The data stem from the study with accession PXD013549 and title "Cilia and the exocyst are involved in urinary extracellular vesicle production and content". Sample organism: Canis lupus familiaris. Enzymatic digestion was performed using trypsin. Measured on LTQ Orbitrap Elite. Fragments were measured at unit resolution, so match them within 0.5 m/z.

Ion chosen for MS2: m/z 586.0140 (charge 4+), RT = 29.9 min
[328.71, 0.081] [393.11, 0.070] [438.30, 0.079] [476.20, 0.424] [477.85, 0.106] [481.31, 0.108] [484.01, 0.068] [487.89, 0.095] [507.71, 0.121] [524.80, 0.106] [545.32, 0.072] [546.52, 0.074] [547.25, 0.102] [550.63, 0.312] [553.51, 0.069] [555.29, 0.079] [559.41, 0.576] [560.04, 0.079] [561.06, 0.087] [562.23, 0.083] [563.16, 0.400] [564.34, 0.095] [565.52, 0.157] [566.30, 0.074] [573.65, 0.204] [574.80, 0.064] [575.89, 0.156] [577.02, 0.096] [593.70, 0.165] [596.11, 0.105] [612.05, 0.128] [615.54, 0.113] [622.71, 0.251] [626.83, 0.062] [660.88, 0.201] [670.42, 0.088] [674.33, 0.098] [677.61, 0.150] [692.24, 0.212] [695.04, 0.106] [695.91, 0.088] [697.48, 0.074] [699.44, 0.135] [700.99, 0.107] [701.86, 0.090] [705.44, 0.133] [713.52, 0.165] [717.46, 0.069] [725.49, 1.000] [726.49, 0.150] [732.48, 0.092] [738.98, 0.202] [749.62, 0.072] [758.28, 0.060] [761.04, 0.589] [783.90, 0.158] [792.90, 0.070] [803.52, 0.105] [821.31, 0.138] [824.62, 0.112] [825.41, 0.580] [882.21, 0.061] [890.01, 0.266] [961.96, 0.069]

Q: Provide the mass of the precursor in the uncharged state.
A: Computed: 2340.027 Da. Method: (m/z − 1.00728) × 4.

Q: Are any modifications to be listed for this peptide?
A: Nope.

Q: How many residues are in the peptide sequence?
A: Length: 22 residues.

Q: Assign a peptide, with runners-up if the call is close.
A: LNPHRENDGASEEAEESGSQGK, 99%

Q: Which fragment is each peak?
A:
- b13 2+, 725.49
- b14 2+, 761.04
- b15 2+, 825.41
- y5, 476.20
- y6, 563.16
- b15 3+, 550.63
- b16 2+, 890.01
- y7, 692.24
- b12 2+, 660.88
- y11 2+, 575.89
- y8, 821.31
- b11 2+, 596.11
- y7-H2O or y14-H2O 2+, 674.33
- y6 iso1, 564.34
- y6-H2O, 545.32
- b18 2+, 961.96

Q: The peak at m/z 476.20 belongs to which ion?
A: Peak at m/z 476.20, assigned y5: the last 5 residues (GSQGK), charge 1+.

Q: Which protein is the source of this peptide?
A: Protein phosphatase 1B (PPM1B, A0A8C0N3R5), residues 370 to 391.